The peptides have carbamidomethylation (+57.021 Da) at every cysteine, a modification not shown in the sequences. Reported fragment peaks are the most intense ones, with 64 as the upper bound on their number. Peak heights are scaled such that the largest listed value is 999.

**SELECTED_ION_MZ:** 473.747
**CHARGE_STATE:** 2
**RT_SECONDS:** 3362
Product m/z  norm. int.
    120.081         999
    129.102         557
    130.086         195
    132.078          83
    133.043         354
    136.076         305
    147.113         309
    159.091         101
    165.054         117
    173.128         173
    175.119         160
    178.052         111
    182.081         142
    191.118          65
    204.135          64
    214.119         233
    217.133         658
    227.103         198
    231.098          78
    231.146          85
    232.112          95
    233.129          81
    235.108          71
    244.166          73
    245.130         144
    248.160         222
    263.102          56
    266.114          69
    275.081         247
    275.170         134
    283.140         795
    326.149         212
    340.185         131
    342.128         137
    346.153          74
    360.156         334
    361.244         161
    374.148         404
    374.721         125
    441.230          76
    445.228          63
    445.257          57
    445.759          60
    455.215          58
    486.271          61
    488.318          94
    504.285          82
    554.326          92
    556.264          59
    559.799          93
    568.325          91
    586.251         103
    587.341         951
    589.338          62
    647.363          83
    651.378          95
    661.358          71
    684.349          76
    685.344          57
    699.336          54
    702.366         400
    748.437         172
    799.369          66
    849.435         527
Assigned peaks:
- imm(F), 120.081
- y5, 587.341
- a2, 217.133
- y1-H2O, 129.102
- y7, 849.435
- y6, 702.366
- b3, 360.156
- y1, 147.113
- y2, 248.160
- internal PE, 227.103
- y1-NH3, 130.086
- y3, 361.244
- b2, 245.130
- internal DPE, 342.128
- internal PEL, 340.185
- b5, 586.251
- internal FD-CO, 235.108
- internal DPEL, 455.215
- y6-NH3, 685.344
- internal FD, 263.102
- b6, 699.336
Candidate sequences:
- PFDPELTK 99%
PTMs: none
Chemical formula: C44H67N9O14
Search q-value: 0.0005
Organism: Dicentrarchus labrax
Order taken from the database: P4-E5

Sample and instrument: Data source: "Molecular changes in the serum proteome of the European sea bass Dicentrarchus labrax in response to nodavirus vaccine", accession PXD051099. Species: Dicentrarchus labrax. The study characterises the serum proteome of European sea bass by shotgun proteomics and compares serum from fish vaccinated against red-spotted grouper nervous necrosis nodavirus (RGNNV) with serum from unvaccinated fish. The sample: material: blood serum. The protease here was trypsin. Data were collected on Orbitrap Exploris 480.